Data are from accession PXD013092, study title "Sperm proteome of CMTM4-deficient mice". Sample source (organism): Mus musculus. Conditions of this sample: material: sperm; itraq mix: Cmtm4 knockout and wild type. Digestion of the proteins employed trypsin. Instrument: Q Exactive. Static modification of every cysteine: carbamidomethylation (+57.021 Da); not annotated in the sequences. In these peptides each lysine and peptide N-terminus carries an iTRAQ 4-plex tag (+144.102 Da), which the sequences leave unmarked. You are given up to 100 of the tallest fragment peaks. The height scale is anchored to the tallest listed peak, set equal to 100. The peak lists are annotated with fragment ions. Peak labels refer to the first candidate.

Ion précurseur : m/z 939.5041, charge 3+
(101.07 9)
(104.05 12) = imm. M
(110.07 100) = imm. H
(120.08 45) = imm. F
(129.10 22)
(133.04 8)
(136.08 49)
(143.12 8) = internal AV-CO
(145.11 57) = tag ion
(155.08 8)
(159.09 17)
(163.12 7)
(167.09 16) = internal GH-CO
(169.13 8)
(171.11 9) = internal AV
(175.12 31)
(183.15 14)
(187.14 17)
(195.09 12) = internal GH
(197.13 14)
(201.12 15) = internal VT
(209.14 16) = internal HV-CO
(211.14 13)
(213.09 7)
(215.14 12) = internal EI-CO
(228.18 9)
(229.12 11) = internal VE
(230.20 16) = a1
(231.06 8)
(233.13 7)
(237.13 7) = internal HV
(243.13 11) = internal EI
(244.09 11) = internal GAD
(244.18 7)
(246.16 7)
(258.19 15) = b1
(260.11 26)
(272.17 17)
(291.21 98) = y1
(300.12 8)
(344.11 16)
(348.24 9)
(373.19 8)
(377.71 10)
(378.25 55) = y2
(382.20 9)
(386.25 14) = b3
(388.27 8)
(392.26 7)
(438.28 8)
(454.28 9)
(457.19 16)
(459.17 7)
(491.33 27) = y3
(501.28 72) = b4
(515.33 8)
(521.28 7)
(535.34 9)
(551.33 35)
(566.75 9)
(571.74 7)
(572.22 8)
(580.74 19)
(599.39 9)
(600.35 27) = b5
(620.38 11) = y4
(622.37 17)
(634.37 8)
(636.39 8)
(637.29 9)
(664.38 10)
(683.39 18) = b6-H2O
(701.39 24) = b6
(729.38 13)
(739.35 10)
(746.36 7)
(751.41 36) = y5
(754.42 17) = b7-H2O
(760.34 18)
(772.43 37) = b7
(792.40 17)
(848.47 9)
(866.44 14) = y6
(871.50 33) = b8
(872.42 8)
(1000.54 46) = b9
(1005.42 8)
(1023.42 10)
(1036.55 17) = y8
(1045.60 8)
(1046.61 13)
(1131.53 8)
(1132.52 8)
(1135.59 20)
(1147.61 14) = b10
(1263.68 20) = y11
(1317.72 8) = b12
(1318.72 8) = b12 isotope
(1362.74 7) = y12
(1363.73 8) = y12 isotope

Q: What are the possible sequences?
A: LGADVTAVEFLGHVGGIGIDMEISK (very high)

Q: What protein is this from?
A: Dihydrolipoyl dehydrogenase, mitochondrial (Dld, O08749), residues 235 to 259.